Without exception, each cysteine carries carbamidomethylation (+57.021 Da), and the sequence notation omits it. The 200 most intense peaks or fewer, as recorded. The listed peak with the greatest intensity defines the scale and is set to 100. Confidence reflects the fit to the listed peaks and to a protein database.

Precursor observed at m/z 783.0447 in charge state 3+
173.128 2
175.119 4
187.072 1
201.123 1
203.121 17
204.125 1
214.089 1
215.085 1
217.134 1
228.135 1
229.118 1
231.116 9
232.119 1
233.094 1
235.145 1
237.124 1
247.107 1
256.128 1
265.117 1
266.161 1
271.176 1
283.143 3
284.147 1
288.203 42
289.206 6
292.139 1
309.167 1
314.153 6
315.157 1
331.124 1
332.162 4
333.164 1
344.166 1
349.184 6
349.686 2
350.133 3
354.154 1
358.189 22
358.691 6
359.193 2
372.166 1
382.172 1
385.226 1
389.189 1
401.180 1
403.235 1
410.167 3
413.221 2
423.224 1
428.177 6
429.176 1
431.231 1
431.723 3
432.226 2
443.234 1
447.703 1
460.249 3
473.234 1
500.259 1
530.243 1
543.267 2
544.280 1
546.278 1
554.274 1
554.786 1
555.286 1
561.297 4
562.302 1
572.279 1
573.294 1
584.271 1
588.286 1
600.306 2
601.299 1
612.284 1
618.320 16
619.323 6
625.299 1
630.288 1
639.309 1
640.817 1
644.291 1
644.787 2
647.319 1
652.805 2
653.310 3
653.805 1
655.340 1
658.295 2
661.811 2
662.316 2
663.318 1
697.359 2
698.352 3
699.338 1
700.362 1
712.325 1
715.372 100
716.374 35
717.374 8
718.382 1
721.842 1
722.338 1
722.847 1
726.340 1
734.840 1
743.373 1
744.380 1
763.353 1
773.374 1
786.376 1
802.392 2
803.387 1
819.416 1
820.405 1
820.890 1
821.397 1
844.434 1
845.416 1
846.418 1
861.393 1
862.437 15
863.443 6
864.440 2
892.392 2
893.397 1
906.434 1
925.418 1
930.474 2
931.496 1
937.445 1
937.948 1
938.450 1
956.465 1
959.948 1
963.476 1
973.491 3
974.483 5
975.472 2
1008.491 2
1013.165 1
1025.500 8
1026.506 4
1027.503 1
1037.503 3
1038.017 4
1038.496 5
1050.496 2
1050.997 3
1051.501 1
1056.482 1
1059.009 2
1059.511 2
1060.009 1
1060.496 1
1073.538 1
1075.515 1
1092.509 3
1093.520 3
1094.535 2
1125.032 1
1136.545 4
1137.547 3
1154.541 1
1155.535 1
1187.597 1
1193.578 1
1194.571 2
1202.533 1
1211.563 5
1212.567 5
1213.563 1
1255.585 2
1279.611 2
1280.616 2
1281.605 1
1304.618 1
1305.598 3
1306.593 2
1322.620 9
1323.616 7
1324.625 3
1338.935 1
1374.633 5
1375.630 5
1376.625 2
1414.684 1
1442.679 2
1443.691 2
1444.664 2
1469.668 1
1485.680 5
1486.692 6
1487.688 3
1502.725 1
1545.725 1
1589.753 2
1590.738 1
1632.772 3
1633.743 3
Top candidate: VMTVSFHK[+43.0058]YGEYFPGTGDLR
Match confidence: probable
Mods: carbamylation on K8
Error: +0.8 ppm
Backbone bonds with an ion: 16 of 19
Precursor neutral mass: 2346.112 Da
Order taken from the database: V1-M2, S5-H7
Identified fragments:
int. TV-CO	173.128
y1+	175.119
int. GE	187.072
int. TV	201.123
a2+	203.121
a2+ iso1	204.125
int. MT-H2O	215.085
int. DL	229.118
b2+	231.116
b2+ iso1	232.119
int. MT	233.094
int. PGT	256.128
y2-NH3+	271.176
y2+	288.203
y2+ iso1	289.206
int. HK[+43.0058]	309.167
b3-H2O+	314.153
b3-H2O+ iso1	315.157
int. GTGD	331.124
b3+	332.162
b3+ iso1	333.164
y7-H2O++	349.184
y7-H2O++ iso1	349.686
int. YGE	350.133
int. SFH-H2O	354.154
y7++	358.189
y7++ iso1	358.691
y7++ iso2	359.193
int. SFH	372.166
y3+	403.235
b4-H2O+	413.221
int. PGTGD	428.177
int. PGTGD iso1	429.176
b4+	431.231
y8++	431.723
y8++ iso1	432.226
y4+	460.249
b5-H2O+	500.259
int. SFHK[+43.0058]	543.267
y5-NH3+	544.280
y5+	561.297
y5+ iso1	562.302
b10-H2O++	588.286
y6-H2O+	600.306
y6-NH3+	601.299
y6+	618.320
y6+ iso1	619.323
b6-H2O+	647.319
b11-H2O++	652.805
b11-NH3++	653.310
b11-NH3++ iso1	653.805
b11++	661.811
b11++ iso1	662.316
y7-H2O+	697.359
y7-NH3+	698.352
y7+	715.372
y7+ iso1	716.374
y7+ iso2	717.374
y7+ iso3	718.382
b12-NH3++	734.840
y13++	773.374
b7+	802.392
y8-H2O+	844.434
y8-NH3+	845.416
y8-NH3+ iso1	846.418
y8+	862.437
y8+ iso1	863.443
y8+ iso2	864.440
y15-H2O++	906.434
b8-NH3+	956.465
b8+	973.491
y17++	1008.491
y9+	1025.500
y9+ iso1	1026.506
y9+ iso2	1027.503
y18-NH3++	1050.496
y18-NH3++ iso1	1050.997
y18-NH3++ iso2	1051.501
y18++	1059.009
y18++ iso1	1059.511
y18++ iso2	1060.009
b9+	1136.545
b9+ iso1	1137.547
y10+	1154.541
y10+ iso1	1155.535
b10+	1193.578
y11+	1211.563
y11+ iso1	1212.567
y11+ iso2	1213.563
b11-H2O+	1304.618
b11-NH3+	1305.598
b11-NH3+ iso1	1306.593
b11+	1322.620
b11+ iso1	1323.616
b11+ iso2	1324.625
y12+	1374.633
y12+ iso1	1375.630
y12+ iso2	1376.625
b12+	1485.680
b12+ iso1	1486.692
b12+ iso2	1487.688
y13+	1545.725
b13+	1632.772

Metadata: Source species: Homo sapiens. Sample conditions: strain: LoVo. Proteins were digested with trypsin. Fragmentation used: HCD.